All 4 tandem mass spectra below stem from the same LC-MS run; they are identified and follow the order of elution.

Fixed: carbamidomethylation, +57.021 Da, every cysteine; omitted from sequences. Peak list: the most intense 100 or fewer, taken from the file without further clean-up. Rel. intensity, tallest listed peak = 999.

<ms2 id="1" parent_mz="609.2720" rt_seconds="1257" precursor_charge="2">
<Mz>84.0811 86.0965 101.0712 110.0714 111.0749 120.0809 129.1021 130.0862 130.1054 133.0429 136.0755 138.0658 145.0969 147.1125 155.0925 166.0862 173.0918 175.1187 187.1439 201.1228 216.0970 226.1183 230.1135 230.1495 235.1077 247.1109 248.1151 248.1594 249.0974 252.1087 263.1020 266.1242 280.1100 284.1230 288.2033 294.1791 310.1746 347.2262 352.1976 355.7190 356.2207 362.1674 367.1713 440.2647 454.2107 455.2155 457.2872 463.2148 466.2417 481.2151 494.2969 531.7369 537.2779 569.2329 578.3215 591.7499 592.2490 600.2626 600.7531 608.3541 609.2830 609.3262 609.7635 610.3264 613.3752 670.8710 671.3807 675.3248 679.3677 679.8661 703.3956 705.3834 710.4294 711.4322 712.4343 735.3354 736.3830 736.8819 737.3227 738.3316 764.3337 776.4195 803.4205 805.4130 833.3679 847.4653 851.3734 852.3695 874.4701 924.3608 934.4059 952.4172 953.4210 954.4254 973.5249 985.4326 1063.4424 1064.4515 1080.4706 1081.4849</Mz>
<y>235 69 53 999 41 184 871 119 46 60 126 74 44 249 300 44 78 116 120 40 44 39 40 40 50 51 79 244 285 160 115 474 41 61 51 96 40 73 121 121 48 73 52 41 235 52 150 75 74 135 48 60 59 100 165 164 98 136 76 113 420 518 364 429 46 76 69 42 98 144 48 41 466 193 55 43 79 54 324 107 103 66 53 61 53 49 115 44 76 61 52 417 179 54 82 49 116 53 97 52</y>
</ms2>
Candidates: {"HQTNPADCFK": "confident"}
Assignments: 84.08 = imm(K-NH3) | 101.07 = imm(Q) | 110.07 = imm(H) | 111.07 = imm(H) M+1 | 120.08 = imm(F) | 129.10 = y1-H2O | 130.09 = y1-NH3 | 130.11 = y1-H2O M+1 | 133.04 = imm(C(cam)) | 147.11 = y1 | 216.10 = TN internal | 230.11 = QT internal | 248.12 = b2-H2O | 249.10 = b2-NH3 | 266.12 = b2 | 284.12 = PAD internal | 294.18 = y2 | 367.17 = b3 | 454.21 = y3 | 455.22 = y3 M+1 | 481.22 = b4 | 531.74 = y9-H2O++ | 569.23 = y4 | 600.26 = precursor-H2O++ | 600.75 = precursor-NH3++ | 737.32 = y6 | 738.33 = y6 M+1 | 764.33 = b7 | 833.37 = y7-H2O | 851.37 = y7 | 852.37 = y7 M+1 | 924.36 = b8 | 934.41 = y8-H2O | 952.42 = y8 | 953.42 = y8 M+1 | 954.43 = y8 M+2 | 1063.44 = y9-NH3 | 1064.45 = y9-NH3 M+1 | 1080.47 = y9
Likely interfering peptide: TLHNPSDGYKPGVPGKR [z=3] - 175.12 = y1 | 352.20 = b3 | 457.29 = y4 | 466.24 = b4 | 613.38 = y6 | 710.43 = y7 | 985.43 = b9

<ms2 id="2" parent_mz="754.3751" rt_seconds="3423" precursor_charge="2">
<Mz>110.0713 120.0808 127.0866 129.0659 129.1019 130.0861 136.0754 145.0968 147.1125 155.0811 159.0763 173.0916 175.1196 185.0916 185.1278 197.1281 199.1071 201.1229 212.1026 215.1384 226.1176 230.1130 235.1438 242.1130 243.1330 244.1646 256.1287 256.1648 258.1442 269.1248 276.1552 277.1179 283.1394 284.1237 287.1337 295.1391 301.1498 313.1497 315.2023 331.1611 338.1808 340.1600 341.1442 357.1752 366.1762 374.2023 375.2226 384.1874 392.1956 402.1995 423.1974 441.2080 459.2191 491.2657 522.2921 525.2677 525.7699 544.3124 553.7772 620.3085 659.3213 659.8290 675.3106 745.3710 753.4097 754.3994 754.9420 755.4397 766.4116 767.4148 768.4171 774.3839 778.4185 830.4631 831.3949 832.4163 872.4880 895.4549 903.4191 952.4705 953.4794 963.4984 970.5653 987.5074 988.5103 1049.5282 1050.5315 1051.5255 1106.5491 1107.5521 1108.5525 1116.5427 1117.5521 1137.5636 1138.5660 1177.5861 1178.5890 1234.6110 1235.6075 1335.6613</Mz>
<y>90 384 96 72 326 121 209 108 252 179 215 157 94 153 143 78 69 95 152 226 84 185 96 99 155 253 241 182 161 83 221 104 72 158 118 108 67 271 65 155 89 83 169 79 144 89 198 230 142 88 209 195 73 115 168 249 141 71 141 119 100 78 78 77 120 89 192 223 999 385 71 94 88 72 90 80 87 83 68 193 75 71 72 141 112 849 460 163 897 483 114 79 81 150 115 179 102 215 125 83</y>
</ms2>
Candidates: {"ATTGAGPGEPFFVEK": "confident"}
Assignments: 120.08 = imm(F) | 129.07 = GA internal | 129.10 = y1-H2O | 130.09 = y1-NH3 | 145.10 = a2 | 147.11 = y1 | 155.08 = b2-H2O | 159.08 = TG internal | 173.09 = b2 | 212.10 = GPG internal | 226.12 = AGP internal | 230.11 = TGA internal | 256.13 = b3-H2O | 258.14 = y2-H2O | 276.16 = y2 | 283.14 = GAGP internal | 284.12 = PGE internal | 287.13 = TGAG internal | 313.15 = b4-H2O | 331.16 = b4 | 341.14 = GPGE internal | 374.20 = a5 | 375.22 = y3 | 384.19 = b5-H2O | 392.20 = PFF internal | 402.20 = b5 | 441.21 = b6-H2O | 459.22 = b6 | 491.27 = PFFV internal | 522.29 = y4 | 525.27 = y9++ | 525.77 = y9++ M+1 | 553.78 = y10++ | 620.31 = PFFVE internal | 659.32 = y13-H2O++ | 659.83 = y13-H2O++ M+1 | 675.31 = PGEPFF internal | 745.37 = precursor-H2O++ | 766.41 = y6 | 767.41 = y6 M+1 | 768.42 = y6 M+2 | 895.45 = y7 | 952.47 = y8 | 953.48 = y8 M+1 | 1049.53 = y9 | 1050.53 = y9 M+1 | 1051.53 = y9 M+2 | 1106.55 = y10 | 1107.55 = y10 M+1 | 1108.55 = y10 M+2 | 1177.59 = y11 | 1178.59 = y11 M+1 | 1234.61 = y12 | 1235.61 = y12 M+1 | 1335.66 = y13

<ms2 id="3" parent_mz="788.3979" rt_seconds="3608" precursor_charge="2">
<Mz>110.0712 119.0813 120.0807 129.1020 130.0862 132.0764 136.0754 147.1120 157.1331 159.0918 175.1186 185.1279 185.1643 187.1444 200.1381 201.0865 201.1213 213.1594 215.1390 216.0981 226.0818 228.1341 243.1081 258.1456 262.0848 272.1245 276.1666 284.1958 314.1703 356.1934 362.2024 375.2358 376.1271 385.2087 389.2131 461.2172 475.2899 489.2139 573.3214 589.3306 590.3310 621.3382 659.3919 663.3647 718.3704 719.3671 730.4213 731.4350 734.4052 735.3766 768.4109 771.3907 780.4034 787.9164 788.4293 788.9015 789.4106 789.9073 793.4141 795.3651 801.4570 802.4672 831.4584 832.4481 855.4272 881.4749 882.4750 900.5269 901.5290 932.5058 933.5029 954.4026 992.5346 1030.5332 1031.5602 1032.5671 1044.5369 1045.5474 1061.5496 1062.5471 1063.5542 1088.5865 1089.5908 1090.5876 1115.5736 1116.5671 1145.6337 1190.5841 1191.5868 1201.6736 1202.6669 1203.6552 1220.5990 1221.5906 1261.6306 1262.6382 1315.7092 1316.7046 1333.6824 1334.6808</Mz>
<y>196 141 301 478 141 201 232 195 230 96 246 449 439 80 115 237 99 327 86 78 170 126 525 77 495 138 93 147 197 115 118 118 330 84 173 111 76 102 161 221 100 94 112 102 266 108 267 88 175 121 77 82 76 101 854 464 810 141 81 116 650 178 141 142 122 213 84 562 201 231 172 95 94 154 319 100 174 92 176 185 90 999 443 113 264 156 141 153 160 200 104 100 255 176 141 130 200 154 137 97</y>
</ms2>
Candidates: {"NQIGSNNLMEIASGK": "probable"}
Assignments: 129.10 = y1-H2O | 130.09 = y1-NH3 | 147.11 = y1 | 226.08 = b2-NH3 | 243.11 = b2 | 356.19 = b3 | 362.20 = y4 | 475.29 = y5 | 735.38 = y7 | 1220.60 = y12 | 1333.68 = y13 | 1334.68 = y13 M+1
Likely interfering peptide: LAEAEETIESLNQK [z=2] - 185.13 = b2 | 314.17 = b3 | 385.21 = b4 | 389.21 = y3 | 589.33 = y5 | 718.37 = y6 | 831.46 = y7 | 932.51 = y8 | 1061.55 = y9 | 1261.63 = y11

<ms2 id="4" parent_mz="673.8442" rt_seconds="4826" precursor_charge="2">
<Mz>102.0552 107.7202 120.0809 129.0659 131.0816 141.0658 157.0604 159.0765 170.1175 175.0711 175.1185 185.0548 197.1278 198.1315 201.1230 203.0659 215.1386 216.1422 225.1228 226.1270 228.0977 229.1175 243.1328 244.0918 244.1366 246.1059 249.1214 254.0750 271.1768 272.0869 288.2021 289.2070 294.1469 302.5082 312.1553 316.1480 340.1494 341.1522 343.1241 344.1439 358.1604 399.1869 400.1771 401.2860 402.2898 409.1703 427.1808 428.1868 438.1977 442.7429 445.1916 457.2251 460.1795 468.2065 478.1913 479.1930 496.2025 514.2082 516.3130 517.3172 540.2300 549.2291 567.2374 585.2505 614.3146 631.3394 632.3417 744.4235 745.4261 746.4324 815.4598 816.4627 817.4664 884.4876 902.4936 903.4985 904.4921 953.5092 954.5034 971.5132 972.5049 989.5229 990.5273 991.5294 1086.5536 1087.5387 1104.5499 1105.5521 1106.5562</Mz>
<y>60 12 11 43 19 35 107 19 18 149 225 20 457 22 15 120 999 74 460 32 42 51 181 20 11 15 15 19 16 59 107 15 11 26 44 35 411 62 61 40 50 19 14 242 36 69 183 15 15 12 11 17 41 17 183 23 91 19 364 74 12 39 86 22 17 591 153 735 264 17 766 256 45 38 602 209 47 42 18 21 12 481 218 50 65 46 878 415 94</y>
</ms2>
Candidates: {"ELDSSALDDILR": "confident"}
Assignments: 102.06 = a1 | 131.08 = SA-CO internal | 141.07 = SA-H2O internal | 157.06 = SS-H2O internal | 159.08 = SA internal | 175.07 = SS internal | 175.12 = y1 | 185.05 = DS-H2O internal | 201.12 = LD-CO internal | 203.07 = DS internal | 215.14 = a2 | 216.14 = a2 M+1 | 225.12 = b2-H2O | 226.13 = b2-H2O M+1 | 228.10 = SSA-H2O internal | 229.12 = LD internal | 243.13 = b2 | 244.14 = b2 M+1 | 246.11 = SSA internal | 271.18 = y2-NH3 | 288.20 = y2 | 289.21 = y2 M+1 | 316.15 = LDS internal | 340.15 = b3-H2O | 341.15 = b3-H2O M+1 | 344.14 = LDD internal | 358.16 = b3 | 401.29 = y3 | 402.29 = y3 M+1 | 427.18 = b4-H2O | 428.19 = b4-H2O M+1 | 442.74 = y8-H2O++ | 445.19 = b4 | 457.23 = LDDI internal | 514.21 = b5-H2O | 516.31 = y4 | 517.32 = y4 M+1 | 585.25 = b6-H2O | 614.31 = y5-NH3 | 631.34 = y5 | 632.34 = y5 M+1 | 744.42 = y6 | 745.43 = y6 M+1 | 746.43 = y6 M+2 | 815.46 = y7 | 816.46 = y7 M+1 | 817.47 = y7 M+2 | 884.49 = y8-H2O | 902.49 = y8 | 903.50 = y8 M+1 | 971.51 = y9-H2O | 989.52 = y9 | 990.53 = y9 M+1 | 991.53 = y9 M+2 | 1104.55 = y10 | 1105.55 = y10 M+1 | 1106.56 = y10 M+2

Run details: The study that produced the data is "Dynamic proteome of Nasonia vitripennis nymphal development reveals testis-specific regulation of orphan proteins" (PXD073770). Sample species: Nasonia vitripennis. Tissues crushed in liquid nitrogen, lysed in PBS with 0.1% SDS and protease inhibitors; 15 µg short-run SDS-PAGE, single band in-gel reduced, alkylated, trypsin-digested; label-free nanoLC-MS/MS on Q Exactive HF. Proteolysis: trypsin. The experiment used Q Exactive HF as its mass spectrometer.